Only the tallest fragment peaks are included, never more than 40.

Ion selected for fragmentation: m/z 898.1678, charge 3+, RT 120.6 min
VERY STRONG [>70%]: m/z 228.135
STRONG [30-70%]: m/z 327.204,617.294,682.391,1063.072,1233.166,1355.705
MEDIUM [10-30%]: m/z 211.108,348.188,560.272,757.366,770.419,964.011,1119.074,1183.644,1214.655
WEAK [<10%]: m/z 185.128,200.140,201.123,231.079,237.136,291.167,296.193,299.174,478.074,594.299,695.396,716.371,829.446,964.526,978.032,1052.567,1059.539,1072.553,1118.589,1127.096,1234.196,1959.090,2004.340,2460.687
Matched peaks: y3 = 291.167 | y4 = 348.188 | y6 = 560.272 | y7 = 617.294 | y8 = 716.371 | y9 = 829.446 | y15 = 1355.705 | y20++ = 978.032 | y22++ = 1063.072 | y23++ = 1127.096 | y24++ = 1183.644 | y25++ = 1233.166 | b2 = 228.135 | b3 = 327.204 | y23-NH3++ = 1118.589 | b2-NH3 = 211.108 | b19-H2O = 1959.090 | a2 = 200.140 | int. AL = 185.128 | int. TV = 201.123 | int. LQG = 299.174
Possible sequences: {"VQVLQGLTFTLHPGTVTALVGPN[+0.9840]GSGK": "probable"}
Monoisotopic mass: 2691.4596 Da; Protein: Antigen peptide transporter 1 (Tap1, P21958); Location: 494-520; Measured neutral mass: 2691.482 Da

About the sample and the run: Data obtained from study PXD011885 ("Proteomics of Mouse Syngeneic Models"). Sample origin: Mus musculus. Ten commonly used mouse syngeneic tumor models were characterised by proteomics, alongside genomics and transcriptomics, to compare them with human tumors for immuno-oncology model selection. Cells grown in vitro and tumors grown in immunocompetent strain-matched mice were split into membrane-enriched and soluble fractions. These runs are membrane fractions, one per model. Sample conditions: strain: EL4; tumor type: T cell lymphoma; extract: membrane-enriched fraction. Cleavage enzyme: trypsin. Mass spectrometer: Q Exactive. Fragmentation method: HCD.